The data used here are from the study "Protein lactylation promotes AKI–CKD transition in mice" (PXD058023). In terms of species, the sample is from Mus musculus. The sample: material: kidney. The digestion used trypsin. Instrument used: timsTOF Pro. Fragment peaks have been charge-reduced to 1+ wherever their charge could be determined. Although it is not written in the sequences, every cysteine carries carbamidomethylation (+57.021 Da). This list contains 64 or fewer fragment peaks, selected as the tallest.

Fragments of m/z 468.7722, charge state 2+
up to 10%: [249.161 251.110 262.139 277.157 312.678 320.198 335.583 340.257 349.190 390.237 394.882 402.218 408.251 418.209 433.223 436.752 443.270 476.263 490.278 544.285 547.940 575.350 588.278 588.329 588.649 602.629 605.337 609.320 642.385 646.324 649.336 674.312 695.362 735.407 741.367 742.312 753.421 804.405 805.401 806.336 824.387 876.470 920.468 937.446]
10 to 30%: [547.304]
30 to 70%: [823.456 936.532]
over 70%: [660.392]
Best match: IYLAK(hib)DK
Certainty: probable
Modifications: hydroxyisobutyrylation on K5 | Theoretical neutral mass: 935.5328 Da | Bonds covered: 5 of 6 | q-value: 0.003 | Source protein: Eukaryotic translation initiation factor 3 subunit G (Eif3g, Q9Z1D1) | Position in protein: 268-274 | Protein's organism: Mus musculus | Precursor neutral mass: 935.530 Da | Residues the ladder does not order: D6-K7
Peak assignments:
262.139,y2
476.263,y3
547.304,y4
660.392,y5
823.456,y6
277.157,b2
390.237,b3
642.385,y5-H2O
443.270,b4-H2O
249.161,a2
936.532,prec